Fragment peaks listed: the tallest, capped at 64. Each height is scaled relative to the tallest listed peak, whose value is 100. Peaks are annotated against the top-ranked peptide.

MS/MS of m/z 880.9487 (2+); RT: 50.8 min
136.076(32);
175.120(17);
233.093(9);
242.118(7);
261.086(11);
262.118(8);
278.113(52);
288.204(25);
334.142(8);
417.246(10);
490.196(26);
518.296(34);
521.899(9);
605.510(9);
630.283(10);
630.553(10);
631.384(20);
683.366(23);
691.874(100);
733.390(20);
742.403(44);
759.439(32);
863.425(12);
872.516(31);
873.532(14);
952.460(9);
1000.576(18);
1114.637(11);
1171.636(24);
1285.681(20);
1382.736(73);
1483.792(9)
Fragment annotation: imm(Y) = 136.08; y1 = 175.12; b2-NH3 = 261.09; b2 = 278.11; y2 = 288.20; y3 = 417.25; y4 = 518.30; y5 = 631.38; y12-NH3^2+ = 683.37; y12^2+ = 691.87; y13-H2O^2+ = 733.39; y13^2+ = 742.40; y6 = 759.44; y7 = 872.52; y8 = 1000.58; y9 = 1114.64; y10 = 1171.64; y11 = 1285.68; y12 = 1382.74; y13 = 1483.79
What it could be:
1. YNTPNGNQLQITEIR, 99%
Calculated monoisotopic mass: 1759.8853 Da | Precursor error: -1.4 ppm | Matched intensity: 82% | Backbone bonds with an ion: 13 of 14 | Neutral mass: 1759.883 Da | Termini: one end was not made by the enzyme

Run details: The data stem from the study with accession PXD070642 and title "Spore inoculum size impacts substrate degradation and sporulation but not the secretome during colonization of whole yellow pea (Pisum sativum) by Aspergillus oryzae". The study's record names Lathyrus oleraceus and Aspergillus oryzae RIB40. Sample details: material: aqueous extract of colonized pea; time: 7 days; medium: whole yellow pea (solid-state fermentation). Enzymatic digestion was performed using trypsin. The experiment used Orbitrap Exploris 480 as its mass spectrometer.